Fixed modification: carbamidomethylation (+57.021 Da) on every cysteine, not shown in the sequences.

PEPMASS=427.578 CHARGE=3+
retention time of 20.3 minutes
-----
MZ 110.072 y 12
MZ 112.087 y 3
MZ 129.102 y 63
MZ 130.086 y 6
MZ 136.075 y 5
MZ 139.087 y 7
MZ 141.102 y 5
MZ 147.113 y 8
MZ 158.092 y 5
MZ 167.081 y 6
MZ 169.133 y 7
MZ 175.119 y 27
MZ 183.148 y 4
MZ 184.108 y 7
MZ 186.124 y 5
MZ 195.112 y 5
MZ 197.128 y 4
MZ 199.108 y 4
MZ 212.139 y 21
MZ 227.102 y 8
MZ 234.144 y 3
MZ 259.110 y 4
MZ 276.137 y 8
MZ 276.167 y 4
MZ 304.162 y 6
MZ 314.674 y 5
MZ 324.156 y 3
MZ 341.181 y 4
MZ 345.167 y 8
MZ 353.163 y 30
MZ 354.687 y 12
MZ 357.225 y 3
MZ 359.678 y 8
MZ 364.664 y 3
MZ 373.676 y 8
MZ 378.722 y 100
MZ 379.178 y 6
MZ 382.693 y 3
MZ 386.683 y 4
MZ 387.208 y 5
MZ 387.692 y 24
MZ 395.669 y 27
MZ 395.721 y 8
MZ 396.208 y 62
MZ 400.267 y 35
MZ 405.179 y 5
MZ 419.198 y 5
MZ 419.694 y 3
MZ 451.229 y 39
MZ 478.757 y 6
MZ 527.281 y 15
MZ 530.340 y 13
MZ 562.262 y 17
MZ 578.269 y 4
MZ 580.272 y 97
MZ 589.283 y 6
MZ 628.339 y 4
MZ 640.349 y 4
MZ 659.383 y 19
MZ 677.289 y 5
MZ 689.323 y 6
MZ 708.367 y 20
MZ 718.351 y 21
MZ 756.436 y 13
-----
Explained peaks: y1-18 = 129.10, y1-17 = 130.09, y1 = 147.11, y2 = 234.14, y9^2+ = 478.76, y10^2+ = 527.28, y5 = 589.28
Best match: KVPPAKAPEESK
Reliability: very likely, 90%
Chemical formula: C57H97N15O18
Calculated monoisotopic mass: 1279.7136 Da
Cleavages seen: 5 of 11
From protein: Titin (Ttn, A2ASS6)
Organism: Mus musculus
Stretches of unproven order: K1-V2, P4-A7, P8-E10

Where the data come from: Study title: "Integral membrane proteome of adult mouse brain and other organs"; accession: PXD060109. The origin of the sample is Mus musculus. Experimental condition: genotype: wild type; material: skeletal muscle; extract: integral membrane fraction (carbonate-extracted); time: adult. Protease for the digest: trypsin.